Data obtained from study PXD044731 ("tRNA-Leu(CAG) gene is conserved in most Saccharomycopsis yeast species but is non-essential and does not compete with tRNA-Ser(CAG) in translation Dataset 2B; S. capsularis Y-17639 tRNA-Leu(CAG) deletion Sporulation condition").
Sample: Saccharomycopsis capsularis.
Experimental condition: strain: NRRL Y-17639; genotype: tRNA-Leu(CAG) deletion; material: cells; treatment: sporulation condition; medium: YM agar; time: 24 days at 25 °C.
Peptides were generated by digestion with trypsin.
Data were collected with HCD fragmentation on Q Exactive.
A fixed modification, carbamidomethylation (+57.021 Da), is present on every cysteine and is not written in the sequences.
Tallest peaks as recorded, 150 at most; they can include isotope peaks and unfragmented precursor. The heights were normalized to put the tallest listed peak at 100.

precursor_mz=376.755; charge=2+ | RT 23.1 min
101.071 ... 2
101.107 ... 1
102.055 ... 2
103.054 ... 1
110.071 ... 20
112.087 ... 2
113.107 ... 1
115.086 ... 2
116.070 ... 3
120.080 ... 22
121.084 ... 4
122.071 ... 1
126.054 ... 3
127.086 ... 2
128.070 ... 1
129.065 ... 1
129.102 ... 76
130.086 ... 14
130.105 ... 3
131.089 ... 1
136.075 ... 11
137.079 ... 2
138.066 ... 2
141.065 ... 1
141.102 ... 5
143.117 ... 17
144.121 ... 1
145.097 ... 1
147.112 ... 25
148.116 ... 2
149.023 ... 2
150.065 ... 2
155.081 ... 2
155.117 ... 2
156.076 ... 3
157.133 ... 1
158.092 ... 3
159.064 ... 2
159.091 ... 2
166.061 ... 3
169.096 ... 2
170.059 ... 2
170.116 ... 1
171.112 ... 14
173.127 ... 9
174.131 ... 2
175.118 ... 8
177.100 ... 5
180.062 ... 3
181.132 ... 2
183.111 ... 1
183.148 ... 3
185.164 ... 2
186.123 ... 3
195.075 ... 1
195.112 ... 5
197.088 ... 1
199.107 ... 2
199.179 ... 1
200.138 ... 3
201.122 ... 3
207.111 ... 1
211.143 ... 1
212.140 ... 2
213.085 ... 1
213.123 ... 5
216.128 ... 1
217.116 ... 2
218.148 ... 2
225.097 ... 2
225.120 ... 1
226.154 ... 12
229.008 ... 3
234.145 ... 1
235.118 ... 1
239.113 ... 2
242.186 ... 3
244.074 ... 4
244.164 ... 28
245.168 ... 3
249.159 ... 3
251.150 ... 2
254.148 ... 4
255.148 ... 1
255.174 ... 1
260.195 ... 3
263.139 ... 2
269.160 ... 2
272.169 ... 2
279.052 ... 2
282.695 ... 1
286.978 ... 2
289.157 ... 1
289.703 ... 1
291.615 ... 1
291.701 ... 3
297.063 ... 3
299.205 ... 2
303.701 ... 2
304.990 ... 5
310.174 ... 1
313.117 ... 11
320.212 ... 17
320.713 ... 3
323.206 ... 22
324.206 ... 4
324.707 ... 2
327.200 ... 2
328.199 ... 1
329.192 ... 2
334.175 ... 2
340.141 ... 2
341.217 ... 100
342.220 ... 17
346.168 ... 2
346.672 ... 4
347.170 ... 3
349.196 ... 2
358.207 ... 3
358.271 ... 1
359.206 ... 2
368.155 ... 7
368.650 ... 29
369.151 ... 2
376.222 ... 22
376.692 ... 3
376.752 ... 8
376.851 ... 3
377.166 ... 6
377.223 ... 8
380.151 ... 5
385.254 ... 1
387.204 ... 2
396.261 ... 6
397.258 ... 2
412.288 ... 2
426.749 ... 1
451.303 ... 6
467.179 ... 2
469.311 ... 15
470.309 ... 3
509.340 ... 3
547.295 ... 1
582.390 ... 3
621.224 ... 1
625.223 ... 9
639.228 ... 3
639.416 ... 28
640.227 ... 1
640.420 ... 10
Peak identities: 147.112 is y1 +K, 244.164 is y2 +P, 341.217 is y3 +P, 469.311 is y4 +K, 582.390 is y5 +I, 291.701 is y5++, 639.416 is y6 +G, 320.212 is y6++, 171.112 is b2 +IG, 412.288 is b4 +IK, 509.340 is b5 +P, 255.174 is b5++, 303.701 is b6++ +P, 129.102 is y1-H2O, 130.086 is y1-NH3, 226.154 is y2-H2O, 323.206 is y3-H2O, 451.303 is y4-H2O, 143.117 is a2, 376.752 is prec++, 299.205 is internal GIK, 396.261 is internal GIKP, 101.107 is imm K, 130.105 is y1-H2O 13C, 131.089 is y1-NH3 13C, 144.121 is a2 13C, 148.116 is y1 13C, 245.168 is y2 13C, 320.713 is y6++ 13C, 324.206 is y3-H2O 13C, 342.220 is y3 13C, 640.420 is y6 13C
Best candidate: IGIKPPK, 60%; else LGIKPPK, 35%
Mass alone cannot separate the I and L versions.
Neutral mass: 751.495 Da